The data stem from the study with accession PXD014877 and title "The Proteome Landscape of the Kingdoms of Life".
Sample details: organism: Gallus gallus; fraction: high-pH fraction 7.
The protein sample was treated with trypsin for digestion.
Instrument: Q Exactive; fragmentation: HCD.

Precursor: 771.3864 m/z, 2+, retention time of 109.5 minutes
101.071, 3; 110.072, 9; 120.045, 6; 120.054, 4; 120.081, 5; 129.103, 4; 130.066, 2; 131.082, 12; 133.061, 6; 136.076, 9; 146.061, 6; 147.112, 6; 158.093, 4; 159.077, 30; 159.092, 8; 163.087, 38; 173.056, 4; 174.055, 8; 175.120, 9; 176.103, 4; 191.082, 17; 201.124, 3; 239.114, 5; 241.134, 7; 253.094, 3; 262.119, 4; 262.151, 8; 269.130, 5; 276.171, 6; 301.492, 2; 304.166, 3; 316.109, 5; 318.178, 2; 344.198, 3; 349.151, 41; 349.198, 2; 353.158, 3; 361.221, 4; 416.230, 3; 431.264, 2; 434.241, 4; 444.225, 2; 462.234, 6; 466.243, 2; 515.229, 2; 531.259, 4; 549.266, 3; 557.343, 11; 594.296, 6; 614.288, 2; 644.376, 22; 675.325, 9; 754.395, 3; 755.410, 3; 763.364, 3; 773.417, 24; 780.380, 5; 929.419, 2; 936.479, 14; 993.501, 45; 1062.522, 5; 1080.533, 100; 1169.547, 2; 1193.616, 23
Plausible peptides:
1. SAW[+3.9949]LSGYESPVVSR [fairly confident]
Calculated mass: 1540.7522 Da; Precursor error: +3.9 ppm; Backbone bonds with an ion: 11 of 13; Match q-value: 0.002; Source protein: Prolyl 4-hydroxylase subunit alpha-1 (P4HA1, P16924); Residues: 365-378; Organism: Gallus gallus; Neutral mass: 1540.758 Da
Peaks accounted for: [(175.120, "y1+"), (262.151, "y2+"), (361.221, "y3+"), (557.343, "y5+"), (644.376, "y6+"), (773.417, "y7+"), (936.479, "y8+"), (993.501, "y9+"), (1080.533, "y10+"), (1193.616, "y11+"), (159.077, "b2+"), (349.151, "b3+"), (462.234, "b4+"), (549.266, "b5+"), (158.093, "y1-NH3+"), (344.198, "y3-NH3+"), (755.410, "y7-H2O+"), (1062.522, "y10-H2O+"), (444.225, "b4-H2O+"), (531.259, "b5-H2O+"), (131.082, "a2+"), (434.241, "a4+"), (201.124, "int(LS)"), (262.119, "int(AW[+3.9949])"), (276.171, "int(W[+3.9949]L-CO)"), (304.166, "int(W[+3.9949]L)"), (136.076, "immonium Y"), (159.092, "immonium W")]